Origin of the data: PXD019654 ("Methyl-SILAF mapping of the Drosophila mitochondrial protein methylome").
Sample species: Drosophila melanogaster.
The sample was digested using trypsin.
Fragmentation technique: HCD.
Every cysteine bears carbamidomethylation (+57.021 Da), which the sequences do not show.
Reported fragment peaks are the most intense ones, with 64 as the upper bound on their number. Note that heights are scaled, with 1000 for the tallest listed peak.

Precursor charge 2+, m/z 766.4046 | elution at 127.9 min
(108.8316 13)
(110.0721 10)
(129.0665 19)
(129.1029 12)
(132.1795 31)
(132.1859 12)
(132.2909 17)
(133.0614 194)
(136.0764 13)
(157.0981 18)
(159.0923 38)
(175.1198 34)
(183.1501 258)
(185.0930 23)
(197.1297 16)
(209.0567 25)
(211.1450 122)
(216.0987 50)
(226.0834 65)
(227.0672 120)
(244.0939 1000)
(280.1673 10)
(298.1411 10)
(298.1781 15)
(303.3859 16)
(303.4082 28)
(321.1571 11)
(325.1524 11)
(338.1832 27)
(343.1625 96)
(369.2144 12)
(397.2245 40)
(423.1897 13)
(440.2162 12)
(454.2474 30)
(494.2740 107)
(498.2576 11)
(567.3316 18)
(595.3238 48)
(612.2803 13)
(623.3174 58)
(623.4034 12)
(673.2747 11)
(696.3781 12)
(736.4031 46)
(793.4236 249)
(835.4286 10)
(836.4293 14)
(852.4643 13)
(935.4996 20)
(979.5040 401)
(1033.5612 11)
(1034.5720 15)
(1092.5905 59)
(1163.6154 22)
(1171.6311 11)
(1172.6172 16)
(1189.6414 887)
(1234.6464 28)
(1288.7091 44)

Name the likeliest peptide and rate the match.
1. DQVPIWGLEGVYR (confidence 99%)

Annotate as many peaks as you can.
b2 at 244.0939, y10 at 1189.6414, y8 at 979.5040, int(PI-CO) at 183.1501, y7 at 793.4236, int(PI) at 211.1450, b2-NH3 at 227.0672, y4 at 494.2740, b3 at 343.1625, b2-H2O at 226.0834, y9 at 1092.5905, y5 at 623.3174, a2 at 216.0987, y10 2+ at 595.3238, y6 at 736.4031, y11 at 1288.7091, int(PIW) at 397.2245, W immonium at 159.0923, y1 at 175.1198, int(PIWG) at 454.2474, y2 at 338.1832, int(GV) at 157.0981, int(PIWGL) at 567.3316, y10-NH3 at 1172.6172, int(VP) at 197.1297, b4-NH3 at 423.1897, Y immonium at 136.0764, b4 at 440.2162, int(PIWGLE) at 696.3781, int(GV-CO) at 129.1029, b3-H2O at 325.1524, y10-H2O at 1171.6311, y2-NH3 at 321.1571
Probably co-isolated: SPIAEVVMVDTLEK, charge 2, m/z 765.91; its peaks: b2 at 185.0930, b3 at 298.1781, b4 at 369.2144, b5 at 498.2576, y7 at 835.4286, y9 at 1033.5612